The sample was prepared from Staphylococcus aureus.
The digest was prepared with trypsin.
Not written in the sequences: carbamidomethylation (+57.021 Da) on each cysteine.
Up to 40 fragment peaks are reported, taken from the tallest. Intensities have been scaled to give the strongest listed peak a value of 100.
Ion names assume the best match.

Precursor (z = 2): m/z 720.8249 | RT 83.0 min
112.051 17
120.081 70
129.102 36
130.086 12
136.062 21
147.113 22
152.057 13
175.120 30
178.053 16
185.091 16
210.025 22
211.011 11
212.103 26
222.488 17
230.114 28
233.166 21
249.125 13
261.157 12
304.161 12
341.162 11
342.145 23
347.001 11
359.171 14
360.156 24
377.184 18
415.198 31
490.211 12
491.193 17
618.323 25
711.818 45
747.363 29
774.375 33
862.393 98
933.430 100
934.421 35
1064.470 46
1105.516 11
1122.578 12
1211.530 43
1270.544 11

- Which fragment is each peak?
    175.120 y1+ +R
  304.161 y2+ +E
  618.323 y5+ +SNI
  747.363 y6+ +E
  862.393 y7+ +N[Deamidated]
  933.430 y8+ +A
  1064.470 y9+ +M
  1211.530 y10+ +F
  230.114 b2+ +QT
  377.184 b3+ +F
  212.103 b2-H2O+
  359.171 b3-H2O+
  360.156 b3-NH3+
  490.211 b4-H2O+
  491.193 b4-NH3+
  711.818 p-H2O++
  249.125 internal TF
  120.081 Imm-F

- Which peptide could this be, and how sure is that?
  {"QTFMAN[Deamidated]ESNIER": "99%"}

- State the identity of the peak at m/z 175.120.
  The annotation at m/z 175.120 is y1+, which stands for the last residue (R), charge 1+.